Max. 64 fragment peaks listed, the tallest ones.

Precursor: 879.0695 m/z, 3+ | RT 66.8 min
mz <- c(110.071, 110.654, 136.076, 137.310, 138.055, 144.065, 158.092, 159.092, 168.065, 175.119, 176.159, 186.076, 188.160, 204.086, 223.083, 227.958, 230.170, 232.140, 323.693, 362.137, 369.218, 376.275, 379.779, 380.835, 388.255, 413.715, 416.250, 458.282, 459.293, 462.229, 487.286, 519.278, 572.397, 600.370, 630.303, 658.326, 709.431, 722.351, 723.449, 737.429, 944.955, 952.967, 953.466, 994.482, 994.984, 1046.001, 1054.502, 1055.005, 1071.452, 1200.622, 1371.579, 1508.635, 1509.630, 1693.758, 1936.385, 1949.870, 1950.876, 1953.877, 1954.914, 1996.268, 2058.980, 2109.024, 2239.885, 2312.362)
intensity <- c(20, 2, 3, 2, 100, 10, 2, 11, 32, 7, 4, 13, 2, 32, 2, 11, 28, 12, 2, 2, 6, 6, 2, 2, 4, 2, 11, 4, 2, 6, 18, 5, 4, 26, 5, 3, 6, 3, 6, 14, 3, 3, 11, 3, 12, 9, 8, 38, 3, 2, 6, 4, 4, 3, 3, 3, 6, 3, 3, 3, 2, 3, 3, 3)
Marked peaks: 138.055 HexNAc fragment, 168.065 HexNAc-2H2O, 204.086 HexNAc, 230.170 whole tag, 600.370 b3, 110.071 imm H, 487.286 b2, 737.429 b4, 186.076 HexNAc-H2O, 232.140 y2, 416.250 b1, 159.092 imm W, 144.065 HexNAc fragment, 1054.502 Y1 2+, 175.119 y1, 462.229 y4, 369.218 b4 2+, 709.431 a4, 519.278 b6 2+, 388.255 a1, 952.967 Y0 2+, 136.076 imm Y, 722.351 b9 2+, 459.293 a2, 1200.622 b7, 158.092 y1-NH3
Leading candidate: [TMT6plex]-WALHWNYN[Glycan:HexNAc2Hex2]ETEGR, strong
Modifications: a TMT 6/10/11-plex tag on the N-terminus and an N-glycan of composition HexNAc2Hex2 on N8; Formula: C112[13C]4H168N25[15N]O44; Matched intensity: 67%; Bond coverage: 9 of 12; Protein match: Papilin (Ppn, Q868Z9); Location: 2013-2025; Taxon: Drosophila melanogaster; Order taken from the database: W5-N6, N8-E9, T10-E11

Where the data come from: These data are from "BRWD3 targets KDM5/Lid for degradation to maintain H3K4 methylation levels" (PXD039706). The sample derives from Drosophila melanogaster. Conditions of this sample: material: embryos; time: 18-24 h after egg laying; extract: anti-HA immunoprecipitation; mixed conditions: BRWD3-HA IP and Oregon-R control IP, 3 replicates each. Enzymatic digestion was performed using trypsin. The mass spectrometer used was Orbitrap Fusion, with HCD as the fragmentation method.